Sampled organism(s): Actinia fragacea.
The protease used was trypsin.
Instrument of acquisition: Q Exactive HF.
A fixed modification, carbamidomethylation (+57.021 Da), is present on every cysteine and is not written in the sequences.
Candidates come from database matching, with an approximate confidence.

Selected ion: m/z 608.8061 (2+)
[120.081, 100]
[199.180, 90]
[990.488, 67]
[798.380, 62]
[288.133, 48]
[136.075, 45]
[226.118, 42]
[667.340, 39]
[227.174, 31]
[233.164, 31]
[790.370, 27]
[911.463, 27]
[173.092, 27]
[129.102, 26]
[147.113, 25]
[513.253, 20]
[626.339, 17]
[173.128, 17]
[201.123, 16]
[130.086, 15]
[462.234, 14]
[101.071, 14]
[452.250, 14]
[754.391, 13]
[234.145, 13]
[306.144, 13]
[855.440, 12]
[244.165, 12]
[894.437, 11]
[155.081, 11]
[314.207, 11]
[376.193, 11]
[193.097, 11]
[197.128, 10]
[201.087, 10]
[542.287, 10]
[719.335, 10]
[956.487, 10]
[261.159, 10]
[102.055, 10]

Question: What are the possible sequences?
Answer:
#1 GTFLMSQFASK 0.99

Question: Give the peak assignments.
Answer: 101.071 = Imm-Q | 120.081 = Imm-F | 129.102 = y1-H2O | 130.086 = y1-NH3 | 147.113 = y1 | 234.145 = y2 | 288.133 = b3-H2O | 306.144 = b3 | 452.250 = y4 | 667.340 = y6 | 798.380 = y7 | 894.437 = y8-NH3 | 911.463 = y8
Probable second peptide in the scan: LISLAEQWEK (2+, m/z 608.83): 227.174 = b2 | 314.207 = b3 | 462.234 = y3 | 719.335 = y5 | 790.370 = y6 | 990.488 = y8